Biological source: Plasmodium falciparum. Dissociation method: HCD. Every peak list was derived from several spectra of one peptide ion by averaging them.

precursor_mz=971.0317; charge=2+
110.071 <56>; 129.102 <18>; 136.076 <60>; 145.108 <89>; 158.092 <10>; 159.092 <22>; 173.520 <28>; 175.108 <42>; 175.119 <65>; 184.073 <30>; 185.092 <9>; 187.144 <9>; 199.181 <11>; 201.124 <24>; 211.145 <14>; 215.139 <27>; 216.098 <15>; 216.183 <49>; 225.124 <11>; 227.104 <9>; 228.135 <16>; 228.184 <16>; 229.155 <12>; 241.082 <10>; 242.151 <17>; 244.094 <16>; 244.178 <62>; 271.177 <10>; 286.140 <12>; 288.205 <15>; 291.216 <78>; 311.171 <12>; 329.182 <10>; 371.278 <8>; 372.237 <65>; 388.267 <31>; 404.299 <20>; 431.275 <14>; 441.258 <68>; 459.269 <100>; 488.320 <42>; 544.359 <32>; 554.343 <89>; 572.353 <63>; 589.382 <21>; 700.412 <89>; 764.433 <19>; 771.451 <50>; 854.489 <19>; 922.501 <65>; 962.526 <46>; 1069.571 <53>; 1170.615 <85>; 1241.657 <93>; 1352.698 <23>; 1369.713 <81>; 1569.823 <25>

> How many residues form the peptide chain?
The peptide has 16 residues.

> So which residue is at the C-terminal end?
Arginine, i.e. R.

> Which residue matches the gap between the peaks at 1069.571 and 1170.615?
A residue mass of 101.048, that of threonine (T), matches the observed gap of 101.044.

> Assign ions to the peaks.
145.108 tag ion, 158.092 y1-NH3+, 175.119 y1+, 201.124 internal SL, 216.098 internal QS, 216.183 a1+, 242.151 internal LQ, 244.178 b1+, 271.177 y2-NH3+, 288.205 y2+, 311.171 internal QSL-H2O, 329.182 internal QSL, 372.237 b2+, 431.275 a3+, 441.258 b3-H2O+, 459.269 b3+, 488.320 y4+, 544.359 a4+, 554.343 b4-H2O+, 572.353 b4+, 700.412 b5+, 764.433 y6+, 771.451 b6+, 854.489 b7-H2O+, 922.501 y8+, 962.526 p-NH3++, 1069.571 y9+, 1170.615 y10+, 1241.657 y11+, 1352.698 y12-NH3+, 1369.713 y12+, 1569.823 y14+

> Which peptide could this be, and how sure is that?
{"[iTRAQ4plex]-VQSLQATFGTFESILR": 0.99}

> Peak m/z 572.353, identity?
It is b4+ at m/z 572.353: the first 4 residues (VQSL), charge 1+.